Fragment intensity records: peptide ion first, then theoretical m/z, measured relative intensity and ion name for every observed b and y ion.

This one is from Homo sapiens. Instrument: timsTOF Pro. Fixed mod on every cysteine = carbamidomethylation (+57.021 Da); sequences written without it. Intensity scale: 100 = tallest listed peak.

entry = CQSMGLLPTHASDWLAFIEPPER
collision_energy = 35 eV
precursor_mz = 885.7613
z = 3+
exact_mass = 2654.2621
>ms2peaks
289.096 (79) [b(2)+]
498.267 (55) [y(4)+]
627.310 (44) [y(5)+]
699.811 (100) [b(13)++]
740.394 (47) [y(6)+]
849.392 (74) [b(15)++]
887.411 (69) [b(8)+]
887.462 (40) [y(7)+]
933.463 (77) [y(16)++]
958.445 (58) [b(17)++]
958.499 (38) [y(8)+]
988.459 (60) [b(9)+]
990.005 (73) [y(17)++]
1071.583 (55) [y(9)+]
1079.508 (53) [b(19)++]
1184.094 (47) [y(21)++]
1530.759 (37) [y(13)+]
//

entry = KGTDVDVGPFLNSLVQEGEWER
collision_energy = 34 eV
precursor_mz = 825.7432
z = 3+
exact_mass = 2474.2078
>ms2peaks
304.162 (89) [y(2)+]
467.207 (61) [y(7)++]
501.267 (68) [b(5)+]
516.741 (48) [y(8)++]
616.294 (51) [b(6)+]
619.283 (21) [y(4)+]
622.320 (67) [b(12)++]
665.836 (82) [b(13)++]
676.305 (79) [y(5)+]
715.362 (54) [b(7)+]
722.378 (76) [b(14)++]
771.912 (70) [b(15)++]
772.384 (15) [b(8)+]
805.348 (35) [y(6)+]
900.462 (100) [b(17)++]
928.973 (46) [b(18)++]
930.468 (51) [y(16)++]
933.406 (92) [y(7)+]
1016.505 (77) [b(10)+]
1032.474 (22) [y(8)+]
1086.534 (46) [b(20)++]
1145.553 (72) [y(20)++]
1243.632 (57) [b(12)+]
1330.664 (37) [b(13)+]
1443.748 (47) [b(14)+]
//

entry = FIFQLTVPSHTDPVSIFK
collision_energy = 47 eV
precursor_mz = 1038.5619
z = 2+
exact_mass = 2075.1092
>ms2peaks
494.297 (58) [y(4)+]
536.287 (59) [b(4)+]
649.371 (31) [b(5)+]
690.419 (65) [y(6)+]
750.419 (55) [b(6)+]
849.487 (44) [b(7)+]
906.493 (55) [y(8)+]
1043.552 (43) [y(9)+]
1227.637 (100) [y(11)+]
1326.705 (44) [y(12)+]
1668.896 (51) [y(15)+]
//

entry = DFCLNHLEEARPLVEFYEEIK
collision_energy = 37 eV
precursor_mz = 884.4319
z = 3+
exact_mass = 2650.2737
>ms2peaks
260.197 (84) [y(2)+]
389.239 (51) [y(3)+]
423.133 (70) [b(3)+]
536.217 (35) [b(4)+]
693.317 (48) [b(11)++]
747.404 (29) [y(12)++]
787.319 (15) [b(6)+]
811.925 (62) [y(13)++]
932.988 (100) [y(15)++]
985.975 (60) [b(16)++]
1001.518 (52) [y(16)++]
1067.507 (11) [b(17)++]
1132.028 (90) [b(18)++]
1195.096 (45) [y(19)++]
1196.549 (26) [b(19)++]
//

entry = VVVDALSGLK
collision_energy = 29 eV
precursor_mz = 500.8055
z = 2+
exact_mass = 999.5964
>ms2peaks
199.144 (3) [b(2)+]
260.197 (4) [y(2)+]
298.213 (1) [b(3)+]
317.218 (8) [y(3)+]
404.250 (17) [y(4)+]
413.239 (3) [b(4)+]
484.277 (5) [b(5)+]
517.334 (13) [y(5)+]
588.372 (24) [y(6)+]
684.393 (2) [b(7)+]
703.398 (64) [y(7)+]
802.467 (100) [y(8)+]
901.535 (23) [y(9)+]
//

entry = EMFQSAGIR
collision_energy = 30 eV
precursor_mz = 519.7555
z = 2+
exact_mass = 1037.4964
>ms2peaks
416.262 (86) [y(4)+]
503.294 (88) [y(5)+]
631.352 (59) [y(6)+]
778.421 (100) [y(7)+]
909.461 (19) [y(8)+]
//

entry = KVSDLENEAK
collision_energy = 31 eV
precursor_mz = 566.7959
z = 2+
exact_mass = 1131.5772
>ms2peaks
218.150 (64) [y(2)+]
461.235 (54) [y(4)+]
703.362 (91) [y(6)+]
786.399 (23) [b(7)+]
818.389 (46) [y(7)+]
905.421 (78) [y(8)+]
915.442 (32) [b(8)+]
986.479 (100) [b(9)+]
1004.490 (39) [y(9)+]
//

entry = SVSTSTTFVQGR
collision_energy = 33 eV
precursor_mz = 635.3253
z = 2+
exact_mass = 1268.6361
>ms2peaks
375.187 (100) [b(4)+]
459.267 (48) [y(4)+]
462.219 (40) [b(5)+]
606.336 (53) [y(5)+]
707.383 (55) [y(6)+]
808.431 (43) [y(7)+]
895.463 (48) [y(8)+]
996.511 (32) [y(9)+]
1083.543 (34) [y(10)+]
//

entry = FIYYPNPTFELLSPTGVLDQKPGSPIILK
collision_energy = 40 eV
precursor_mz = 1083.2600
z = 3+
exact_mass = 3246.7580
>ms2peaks
424.223 (68) [b(3)+]
587.286 (100) [b(4)+]
598.356 (80) [y(11)++]
684.339 (60) [b(5)+]
783.467 (58) [y(15)++]
798.382 (65) [b(6)+]
824.524 (47) [y(8)+]
831.993 (82) [y(16)++]
875.509 (90) [y(17)++]
895.435 (54) [b(7)+]
952.619 (50) [y(9)+]
1080.678 (46) [y(10)+]
1143.551 (56) [b(9)+]
1195.704 (54) [y(11)+]
1225.699 (79) [y(23)++]
1331.247 (69) [y(25)++]
1333.181 (79) [b(24)++]
1385.678 (26) [b(11)+]
1407.857 (45) [y(13)+]
1412.778 (39) [y(26)++]
1494.792 (65) [b(27)++]
1682.846 (34) [b(14)+]
//

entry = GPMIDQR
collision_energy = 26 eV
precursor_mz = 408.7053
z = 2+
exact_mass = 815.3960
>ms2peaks
303.178 (54) [y(2)+]
418.204 (59) [y(3)+]
531.289 (100) [y(4)+]
642.292 (20) [b(6)+]
662.329 (46) [y(5)+]
759.382 (39) [y(6)+]
//

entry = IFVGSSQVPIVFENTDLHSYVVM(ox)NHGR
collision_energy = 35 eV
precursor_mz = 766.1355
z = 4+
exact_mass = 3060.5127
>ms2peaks
261.160 (25) [b(2)+]
360.228 (20) [b(3)+]
417.250 (14) [b(4)+]
483.242 (25) [y(4)+]
504.282 (21) [b(5)+]
608.288 (23) [y(10)++]
630.278 (27) [y(5)+]
664.830 (37) [y(11)++]
719.372 (23) [b(7)+]
722.344 (30) [y(12)++]
729.346 (43) [y(6)+]
818.441 (35) [b(8)+]
828.414 (30) [y(7)+]
829.889 (27) [y(14)++]
894.410 (33) [y(15)++]
915.493 (20) [b(9)+]
967.944 (46) [y(16)++]
991.478 (15) [y(8)+]
992.512 (17) [b(18)++]
1017.479 (28) [y(17)++]
1028.578 (12) [b(10)+]
1074.021 (42) [y(18)++]
1078.510 (15) [y(9)+]
1122.547 (100) [y(19)++]
1172.081 (31) [y(20)++]
1215.569 (22) [y(10)+]
1236.110 (45) [y(21)++]
1274.714 (25) [b(12)+]
//